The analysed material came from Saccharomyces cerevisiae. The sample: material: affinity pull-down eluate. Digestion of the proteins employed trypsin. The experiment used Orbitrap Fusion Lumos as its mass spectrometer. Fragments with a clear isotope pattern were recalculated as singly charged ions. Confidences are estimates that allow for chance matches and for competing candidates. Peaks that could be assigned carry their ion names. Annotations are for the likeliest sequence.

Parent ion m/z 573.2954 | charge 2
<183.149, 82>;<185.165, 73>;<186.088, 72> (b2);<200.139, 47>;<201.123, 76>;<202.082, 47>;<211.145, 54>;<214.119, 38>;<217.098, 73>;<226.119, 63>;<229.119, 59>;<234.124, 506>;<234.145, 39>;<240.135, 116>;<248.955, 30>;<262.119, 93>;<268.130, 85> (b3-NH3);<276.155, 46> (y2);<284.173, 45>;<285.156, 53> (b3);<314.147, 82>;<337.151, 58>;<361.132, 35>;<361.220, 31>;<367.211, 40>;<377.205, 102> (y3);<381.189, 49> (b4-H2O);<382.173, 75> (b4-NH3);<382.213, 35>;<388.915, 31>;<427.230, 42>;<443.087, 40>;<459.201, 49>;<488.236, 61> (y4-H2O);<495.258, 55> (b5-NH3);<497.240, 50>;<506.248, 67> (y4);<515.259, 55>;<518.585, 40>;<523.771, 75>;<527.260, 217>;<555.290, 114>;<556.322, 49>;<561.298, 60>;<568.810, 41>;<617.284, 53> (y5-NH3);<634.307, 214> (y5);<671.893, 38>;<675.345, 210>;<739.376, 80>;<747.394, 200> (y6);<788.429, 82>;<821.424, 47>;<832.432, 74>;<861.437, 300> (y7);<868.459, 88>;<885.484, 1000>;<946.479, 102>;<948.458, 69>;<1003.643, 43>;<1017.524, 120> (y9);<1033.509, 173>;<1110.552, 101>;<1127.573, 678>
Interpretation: QGVNLQETEK
Probability correct: 99%
Also possible: none
Modifications: none; Precursor mass error: +3.3 ppm; Bond coverage: 8 of 9; Protein: E3 ubiquitin-protein ligase UBR1 (UBR1, P19812); Species: Saccharomyces cerevisiae